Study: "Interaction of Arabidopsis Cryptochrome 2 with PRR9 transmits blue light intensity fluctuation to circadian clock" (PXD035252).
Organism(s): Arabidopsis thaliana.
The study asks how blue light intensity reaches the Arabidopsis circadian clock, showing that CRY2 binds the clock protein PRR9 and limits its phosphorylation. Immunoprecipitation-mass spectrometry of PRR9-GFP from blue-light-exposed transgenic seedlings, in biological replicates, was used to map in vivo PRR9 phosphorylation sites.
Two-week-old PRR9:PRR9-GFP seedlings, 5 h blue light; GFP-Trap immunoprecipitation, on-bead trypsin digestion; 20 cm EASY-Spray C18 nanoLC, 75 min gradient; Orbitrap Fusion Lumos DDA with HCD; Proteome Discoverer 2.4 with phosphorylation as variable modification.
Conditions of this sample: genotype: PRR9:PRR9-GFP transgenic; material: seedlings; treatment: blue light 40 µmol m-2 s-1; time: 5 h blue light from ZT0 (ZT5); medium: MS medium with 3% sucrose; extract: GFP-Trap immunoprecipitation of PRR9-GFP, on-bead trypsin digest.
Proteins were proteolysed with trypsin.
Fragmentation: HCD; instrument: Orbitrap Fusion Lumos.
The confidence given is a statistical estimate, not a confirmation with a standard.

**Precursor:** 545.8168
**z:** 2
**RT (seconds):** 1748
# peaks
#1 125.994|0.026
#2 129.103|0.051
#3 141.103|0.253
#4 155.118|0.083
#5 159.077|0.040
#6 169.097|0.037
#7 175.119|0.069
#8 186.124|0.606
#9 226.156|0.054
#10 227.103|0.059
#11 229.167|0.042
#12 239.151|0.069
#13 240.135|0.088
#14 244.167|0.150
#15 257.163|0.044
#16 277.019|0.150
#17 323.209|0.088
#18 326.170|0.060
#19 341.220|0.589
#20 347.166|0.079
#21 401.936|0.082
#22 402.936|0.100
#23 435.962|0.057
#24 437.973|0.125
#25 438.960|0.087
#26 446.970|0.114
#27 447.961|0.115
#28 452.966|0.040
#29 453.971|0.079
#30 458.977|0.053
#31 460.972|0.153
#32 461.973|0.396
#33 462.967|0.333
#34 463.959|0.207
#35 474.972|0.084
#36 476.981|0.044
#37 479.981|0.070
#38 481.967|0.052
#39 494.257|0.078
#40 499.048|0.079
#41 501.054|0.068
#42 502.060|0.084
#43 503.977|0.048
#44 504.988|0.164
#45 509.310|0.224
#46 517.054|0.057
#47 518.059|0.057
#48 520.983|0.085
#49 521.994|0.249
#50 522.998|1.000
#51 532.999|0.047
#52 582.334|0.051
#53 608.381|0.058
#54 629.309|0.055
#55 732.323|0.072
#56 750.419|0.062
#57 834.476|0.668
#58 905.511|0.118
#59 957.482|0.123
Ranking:
- [Carbamidomethyl]-KAPEVPAPPK, moderate
- K[Carbamidomethyl]APEVPAPPK, very low
Neutral mass: 1089.619 Da
Labelled peaks, assuming the first:
* 129.10 = y1-H2O
* 186.12 = b1
* 226.16 = y2-H2O
* 229.17 = a2
* 239.15 = b2-H2O
* 240.14 = b2-NH3
* 244.17 = y2
* 257.16 = b2
* 323.21 = y3-H2O
* 341.22 = y3
* 509.31 = y5
* 582.33 = b5
* 608.38 = y6
* 750.42 = b7
* 834.48 = y8
* 905.51 = y9